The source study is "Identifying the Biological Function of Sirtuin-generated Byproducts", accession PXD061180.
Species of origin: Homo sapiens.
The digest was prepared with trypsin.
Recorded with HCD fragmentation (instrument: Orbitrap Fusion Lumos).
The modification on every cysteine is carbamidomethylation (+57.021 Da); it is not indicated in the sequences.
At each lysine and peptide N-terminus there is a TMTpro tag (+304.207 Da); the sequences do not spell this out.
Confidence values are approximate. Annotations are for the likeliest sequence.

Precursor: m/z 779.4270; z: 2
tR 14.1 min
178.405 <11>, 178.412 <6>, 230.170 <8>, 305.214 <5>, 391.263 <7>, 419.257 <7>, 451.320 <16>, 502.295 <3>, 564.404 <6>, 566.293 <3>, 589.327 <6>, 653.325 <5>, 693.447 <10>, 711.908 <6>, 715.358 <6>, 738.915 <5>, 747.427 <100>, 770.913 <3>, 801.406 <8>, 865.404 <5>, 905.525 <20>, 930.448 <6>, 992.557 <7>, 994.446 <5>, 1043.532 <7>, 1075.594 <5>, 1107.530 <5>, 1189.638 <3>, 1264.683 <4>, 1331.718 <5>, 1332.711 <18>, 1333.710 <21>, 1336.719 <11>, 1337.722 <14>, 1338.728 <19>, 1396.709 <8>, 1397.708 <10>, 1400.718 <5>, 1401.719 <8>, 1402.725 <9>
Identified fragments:
451.320,y1 +K
564.404,y2 +I
693.447,y3 +E
905.525,y5 +PD
992.557,y6 +S
419.257,b1 +N
566.293,b2 +M[+15.9949]
653.325,b3 +S
865.404,b5 +PD
994.446,b6 +E
1107.530,b7 +I
1075.594,y7-CH4SO
502.295,b2-CH4SO
589.327,b3-CH4SO
801.406,b5-CH4SO
930.448,b6-CH4SO
1043.532,b7-CH4SO
391.263,a1
747.427,p-CH4SO 2+
770.913,p-NH3 2+
305.214,intact tag
Candidates:
- NM[+15.9949]SPDEIK [confident]
Mods: oxidation on M2; Theoretical neutral mass: 1556.8365 Da; Error: +1.9 ppm; Neutral mass: 1556.839 Da